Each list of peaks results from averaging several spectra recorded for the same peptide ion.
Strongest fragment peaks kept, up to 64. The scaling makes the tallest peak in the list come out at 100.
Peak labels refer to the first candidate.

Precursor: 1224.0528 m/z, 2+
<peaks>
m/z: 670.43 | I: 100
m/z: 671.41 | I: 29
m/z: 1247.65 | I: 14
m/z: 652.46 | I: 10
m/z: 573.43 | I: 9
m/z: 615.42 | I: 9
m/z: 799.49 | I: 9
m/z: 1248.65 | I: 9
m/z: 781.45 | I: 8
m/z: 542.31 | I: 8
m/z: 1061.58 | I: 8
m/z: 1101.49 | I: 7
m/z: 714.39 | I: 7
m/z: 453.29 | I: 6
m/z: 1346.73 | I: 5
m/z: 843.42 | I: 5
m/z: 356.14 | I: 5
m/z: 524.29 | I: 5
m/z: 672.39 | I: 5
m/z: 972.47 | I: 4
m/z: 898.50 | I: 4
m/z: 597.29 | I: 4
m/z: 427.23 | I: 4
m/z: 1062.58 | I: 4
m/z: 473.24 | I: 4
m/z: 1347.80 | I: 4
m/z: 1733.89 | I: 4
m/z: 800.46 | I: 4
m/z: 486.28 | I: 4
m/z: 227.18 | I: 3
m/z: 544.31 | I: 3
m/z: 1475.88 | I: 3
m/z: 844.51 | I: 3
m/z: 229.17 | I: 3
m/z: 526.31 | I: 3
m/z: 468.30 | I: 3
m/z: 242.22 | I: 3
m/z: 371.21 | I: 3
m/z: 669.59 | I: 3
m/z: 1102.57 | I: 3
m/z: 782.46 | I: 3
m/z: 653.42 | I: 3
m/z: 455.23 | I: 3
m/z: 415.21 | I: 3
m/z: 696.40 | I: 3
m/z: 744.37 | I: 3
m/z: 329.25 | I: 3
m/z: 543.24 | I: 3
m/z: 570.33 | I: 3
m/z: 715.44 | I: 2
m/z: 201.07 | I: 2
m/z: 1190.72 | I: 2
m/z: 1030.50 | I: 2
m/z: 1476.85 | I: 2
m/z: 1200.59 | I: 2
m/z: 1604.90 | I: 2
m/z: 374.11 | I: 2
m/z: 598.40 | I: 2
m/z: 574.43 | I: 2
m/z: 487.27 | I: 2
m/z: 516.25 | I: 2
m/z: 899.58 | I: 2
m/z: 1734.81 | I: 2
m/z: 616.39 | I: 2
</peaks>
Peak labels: 573.43: y5; 670.43: y6 +P; 799.49: y7 +E; 898.50: y8 +V; 1061.58: y9 +Y; 1190.72: y10 +E; 1247.65: y11 +G; 1346.73: y12 +V; 1475.88: y13 +E; 1604.90: y14 +E; 1733.89: y15 +E; 242.22: b3 +AAV; 371.21: b4 +E; 486.28: b5 +D; 615.42: b6 +E; 714.39: b7 +V; 843.42: b8 +E; 972.47: b9 +E; 1101.49: b10 +E; 1200.59: b11 +V; 329.25: y3-H2O; 652.46: y6-H2O; 781.45: y7-H2O; 468.30: b5-H2O; 597.29: b6-H2O; 696.40: b7-H2O; 574.43: y5 isotope; 598.40: b6-H2O isotope; 616.39: b6 isotope; 671.41: y6 isotope; 715.44: b7 isotope; 800.46: y7 isotope; 844.51: b8 isotope; 899.58: y8 isotope; 1062.58: y9 isotope; 1102.57: b10 isotope; 1248.65: y11 isotope; 1347.80: y12 isotope; 1476.85: y13 isotope; 1734.81: y15 isotope
Proposed sequence: AAVEDEVEEEVGEYVEPPEEAK - 0.99
Monoisotopic mass: 2446.0911 Da
Explained intensity: 79%
Bond coverage: 15 of 21
Order taken from the database: A1-V3, P18-K22

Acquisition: Organism of origin: Zea mays. Method used for fragmentation: HCD. Expect fragment mass errors of up to 0.5 m/z.